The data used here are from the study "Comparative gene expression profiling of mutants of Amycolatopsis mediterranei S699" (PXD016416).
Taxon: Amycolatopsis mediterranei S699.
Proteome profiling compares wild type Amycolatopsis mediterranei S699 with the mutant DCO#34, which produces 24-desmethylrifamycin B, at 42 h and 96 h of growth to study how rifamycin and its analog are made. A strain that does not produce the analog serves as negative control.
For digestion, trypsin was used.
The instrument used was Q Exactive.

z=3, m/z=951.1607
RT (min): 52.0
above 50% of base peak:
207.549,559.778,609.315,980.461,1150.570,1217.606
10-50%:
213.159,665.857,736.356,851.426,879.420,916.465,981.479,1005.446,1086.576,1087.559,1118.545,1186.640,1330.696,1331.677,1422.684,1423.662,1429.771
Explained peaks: 879.420 [y7]; 980.461 [y8]; 1150.570 [y10]; 1422.684 [y13]; 213.159 [b2]; 736.356 [b6]; 1118.545 [b10]; 559.778 [b10++]; 1217.606 [b11]; 609.315 [b11++]; 1330.696 [b12]; 665.857 [b12++]; 1429.771 [b13]; 916.465 [y8-CH4SO]; 1086.576 [y10-CH4SO]
Call: LVEEHQGPVEVLVSNAGLTDDTLLM(ox)R - 90%
Modifications: oxidation on M25 | Molecular formula: C122H203N33O43S | Precursor mass error: +5.9 ppm | Source protein: 3-oxoacyl-[acyl-carrier-protein] reductase (RAM_25155, A0A9R0UA44) | Organism: Amycolatopsis mediterranei | Order not fixed by the main ion series: L1-V2, E3-Q6, G7-E10, S14-A16, G17-L18, D20-R26